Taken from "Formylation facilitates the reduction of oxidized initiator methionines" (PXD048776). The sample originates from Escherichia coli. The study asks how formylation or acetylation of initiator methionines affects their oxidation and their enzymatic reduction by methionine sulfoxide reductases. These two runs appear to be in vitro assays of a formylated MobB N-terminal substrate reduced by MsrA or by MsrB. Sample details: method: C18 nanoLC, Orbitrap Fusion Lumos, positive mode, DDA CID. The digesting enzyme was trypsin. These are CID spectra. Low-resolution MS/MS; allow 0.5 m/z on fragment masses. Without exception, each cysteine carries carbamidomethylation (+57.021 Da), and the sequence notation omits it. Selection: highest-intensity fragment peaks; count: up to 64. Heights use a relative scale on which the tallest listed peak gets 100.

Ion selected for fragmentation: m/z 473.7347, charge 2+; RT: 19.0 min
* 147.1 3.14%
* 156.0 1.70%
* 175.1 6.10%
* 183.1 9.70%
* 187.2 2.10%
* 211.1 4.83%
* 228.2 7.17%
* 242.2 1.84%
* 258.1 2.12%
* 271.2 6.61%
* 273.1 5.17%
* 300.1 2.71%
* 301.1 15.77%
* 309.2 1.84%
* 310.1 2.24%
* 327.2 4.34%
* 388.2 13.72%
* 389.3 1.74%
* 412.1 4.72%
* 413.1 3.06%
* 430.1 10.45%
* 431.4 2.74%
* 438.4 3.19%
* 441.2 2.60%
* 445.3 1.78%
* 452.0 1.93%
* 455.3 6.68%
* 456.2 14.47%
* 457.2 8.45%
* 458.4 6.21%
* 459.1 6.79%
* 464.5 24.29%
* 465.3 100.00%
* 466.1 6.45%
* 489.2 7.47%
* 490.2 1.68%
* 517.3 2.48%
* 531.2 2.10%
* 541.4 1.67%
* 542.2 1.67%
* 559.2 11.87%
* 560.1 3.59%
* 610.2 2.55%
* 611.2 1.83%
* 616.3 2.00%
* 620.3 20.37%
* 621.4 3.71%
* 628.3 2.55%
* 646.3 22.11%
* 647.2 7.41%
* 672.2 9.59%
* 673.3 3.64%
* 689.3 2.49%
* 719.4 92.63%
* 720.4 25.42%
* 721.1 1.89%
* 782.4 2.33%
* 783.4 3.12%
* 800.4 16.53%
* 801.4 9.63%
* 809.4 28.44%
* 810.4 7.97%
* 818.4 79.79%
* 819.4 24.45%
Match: HYEELQK
ID confidence: 0.99
Modifications: none
Calculated monoisotopic mass: 945.4556 Da
Precursor error: -0.8 ppm
Intensity explained: 31%
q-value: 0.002
Source protein: Alkyl hydroperoxide reductase C (ahpC, P0AE10)
Location: 57-63
Cleavage: one end was not made by the enzyme
Stretches of unproven order: none
Assigned peaks: {"y1": 147.1, "y2-NH3": 258.1, "a2": 273.1, "b2": 301.1, "y3": 388.2, "y3 isotope": 389.3, "b3-H2O": 412.1, "b3": 430.1, "parent-H2O^2+": 464.5, "y4": 517.3, "a4": 531.2, "b4": 559.2, "b4 isotope": 560.1, "y5-H2O": 628.3, "y5": 646.3, "y5 isotope": 647.2, "b5": 672.2, "b5 isotope": 673.3, "b6-H2O": 782.4, "b6-NH3": 783.4, "b6": 800.4, "b6 isotope": 801.4, "y6": 809.4, "y6 isotope": 810.4}